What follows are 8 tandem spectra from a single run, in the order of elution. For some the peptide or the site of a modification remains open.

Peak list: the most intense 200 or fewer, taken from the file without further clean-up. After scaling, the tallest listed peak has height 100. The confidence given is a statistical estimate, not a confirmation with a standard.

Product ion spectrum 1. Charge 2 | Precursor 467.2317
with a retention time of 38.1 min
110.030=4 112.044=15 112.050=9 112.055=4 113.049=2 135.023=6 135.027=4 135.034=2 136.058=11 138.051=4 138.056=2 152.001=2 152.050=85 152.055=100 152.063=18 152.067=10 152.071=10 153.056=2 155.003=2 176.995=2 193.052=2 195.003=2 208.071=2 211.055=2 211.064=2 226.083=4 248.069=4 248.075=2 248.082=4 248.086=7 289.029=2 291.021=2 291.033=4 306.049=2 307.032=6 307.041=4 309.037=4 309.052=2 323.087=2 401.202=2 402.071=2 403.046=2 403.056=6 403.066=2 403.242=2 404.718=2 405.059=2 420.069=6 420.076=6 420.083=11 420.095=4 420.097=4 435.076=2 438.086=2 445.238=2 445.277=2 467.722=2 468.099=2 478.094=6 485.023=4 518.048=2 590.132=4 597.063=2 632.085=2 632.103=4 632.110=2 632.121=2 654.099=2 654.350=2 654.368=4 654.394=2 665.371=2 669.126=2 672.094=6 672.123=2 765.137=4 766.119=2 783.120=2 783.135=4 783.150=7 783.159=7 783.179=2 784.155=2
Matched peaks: none
Peptide candidates: no peptide assigned

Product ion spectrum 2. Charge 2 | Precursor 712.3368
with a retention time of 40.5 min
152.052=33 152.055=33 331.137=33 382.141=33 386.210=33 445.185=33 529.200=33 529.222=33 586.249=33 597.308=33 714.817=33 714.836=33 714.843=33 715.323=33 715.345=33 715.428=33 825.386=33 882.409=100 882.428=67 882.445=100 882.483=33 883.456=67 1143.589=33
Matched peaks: none
Peptide candidates: no reliable match

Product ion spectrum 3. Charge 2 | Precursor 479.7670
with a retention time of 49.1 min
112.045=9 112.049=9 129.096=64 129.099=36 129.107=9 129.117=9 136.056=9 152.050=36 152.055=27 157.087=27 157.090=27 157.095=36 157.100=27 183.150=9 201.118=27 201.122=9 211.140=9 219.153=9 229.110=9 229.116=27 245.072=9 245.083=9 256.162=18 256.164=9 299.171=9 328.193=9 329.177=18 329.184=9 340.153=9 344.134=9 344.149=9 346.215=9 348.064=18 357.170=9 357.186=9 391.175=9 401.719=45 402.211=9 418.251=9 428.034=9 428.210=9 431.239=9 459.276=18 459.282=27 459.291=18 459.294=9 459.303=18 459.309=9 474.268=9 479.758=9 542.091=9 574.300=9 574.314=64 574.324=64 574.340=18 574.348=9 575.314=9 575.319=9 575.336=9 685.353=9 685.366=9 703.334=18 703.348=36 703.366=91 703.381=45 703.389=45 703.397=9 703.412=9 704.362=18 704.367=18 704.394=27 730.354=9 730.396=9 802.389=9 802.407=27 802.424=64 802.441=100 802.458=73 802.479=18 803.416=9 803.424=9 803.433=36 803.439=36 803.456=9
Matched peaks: none
Peptide candidates: no confident match

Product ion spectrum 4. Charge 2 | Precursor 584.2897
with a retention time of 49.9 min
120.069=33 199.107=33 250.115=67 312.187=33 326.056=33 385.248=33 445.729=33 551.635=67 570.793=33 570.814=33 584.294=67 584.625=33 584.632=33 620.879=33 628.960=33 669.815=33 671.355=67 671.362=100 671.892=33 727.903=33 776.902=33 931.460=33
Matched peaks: none
Peptide candidates: none found

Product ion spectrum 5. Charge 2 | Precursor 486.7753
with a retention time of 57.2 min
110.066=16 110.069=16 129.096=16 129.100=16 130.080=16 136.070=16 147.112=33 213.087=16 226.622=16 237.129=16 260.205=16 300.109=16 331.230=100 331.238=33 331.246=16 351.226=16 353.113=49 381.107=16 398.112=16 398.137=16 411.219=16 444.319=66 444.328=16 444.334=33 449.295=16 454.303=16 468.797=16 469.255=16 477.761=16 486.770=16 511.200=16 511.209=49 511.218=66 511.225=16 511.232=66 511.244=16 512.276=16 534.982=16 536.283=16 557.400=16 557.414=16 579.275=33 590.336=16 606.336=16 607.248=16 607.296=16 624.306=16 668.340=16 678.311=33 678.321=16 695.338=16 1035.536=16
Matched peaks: none
Peptide candidates: unknown

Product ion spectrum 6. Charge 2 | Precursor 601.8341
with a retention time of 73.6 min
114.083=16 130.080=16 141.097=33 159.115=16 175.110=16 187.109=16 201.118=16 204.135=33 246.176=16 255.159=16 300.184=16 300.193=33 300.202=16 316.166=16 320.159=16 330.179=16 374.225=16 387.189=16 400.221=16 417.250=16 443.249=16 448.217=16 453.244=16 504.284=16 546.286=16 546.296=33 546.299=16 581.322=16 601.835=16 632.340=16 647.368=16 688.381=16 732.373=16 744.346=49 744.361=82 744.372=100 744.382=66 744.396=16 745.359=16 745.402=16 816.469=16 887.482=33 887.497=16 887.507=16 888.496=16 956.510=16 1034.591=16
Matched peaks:
y3: 417.250
y6: 632.340
y8: 816.469
y9: 887.497
b3: 316.166
y3-NH3: 400.221
precursor 2+: 601.835
y9 M+1: 888.496
Peptide candidates:
1) APFAALSGALER [uncertain]

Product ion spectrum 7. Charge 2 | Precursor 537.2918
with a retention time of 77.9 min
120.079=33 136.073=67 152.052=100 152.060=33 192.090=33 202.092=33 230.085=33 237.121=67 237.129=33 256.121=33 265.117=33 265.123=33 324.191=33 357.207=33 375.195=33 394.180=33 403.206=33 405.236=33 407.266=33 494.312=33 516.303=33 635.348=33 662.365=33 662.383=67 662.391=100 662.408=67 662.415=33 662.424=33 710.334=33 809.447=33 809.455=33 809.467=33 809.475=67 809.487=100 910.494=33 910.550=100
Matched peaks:
y3: 407.266
y6: 662.391
y7: 809.455
y7 2+: 405.236
y8: 910.494
b2: 265.117
b3-H2O: 394.180
a2: 237.121
immonium F: 120.079
Peptide candidates:
1) YTFPASFLK [favoured]

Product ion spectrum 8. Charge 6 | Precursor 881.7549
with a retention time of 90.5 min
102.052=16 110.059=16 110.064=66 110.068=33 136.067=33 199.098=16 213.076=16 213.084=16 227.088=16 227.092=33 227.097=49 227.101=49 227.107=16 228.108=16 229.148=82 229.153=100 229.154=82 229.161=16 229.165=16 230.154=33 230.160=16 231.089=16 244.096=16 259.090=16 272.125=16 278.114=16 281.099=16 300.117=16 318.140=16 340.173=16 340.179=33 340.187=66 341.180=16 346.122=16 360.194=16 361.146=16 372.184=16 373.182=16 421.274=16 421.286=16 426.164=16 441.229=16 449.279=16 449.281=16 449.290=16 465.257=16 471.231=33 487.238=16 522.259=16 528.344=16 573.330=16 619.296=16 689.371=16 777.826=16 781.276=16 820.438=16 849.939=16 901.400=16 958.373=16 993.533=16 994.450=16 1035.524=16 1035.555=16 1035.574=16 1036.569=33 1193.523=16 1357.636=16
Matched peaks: none
Peptide candidates: none found

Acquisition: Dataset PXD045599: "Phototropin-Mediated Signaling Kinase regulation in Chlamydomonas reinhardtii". The sample under study is from Chlamydomonas reinhardtii. Proteolysis: trypsin. What were the spectra measured on? TripleTOF 5600.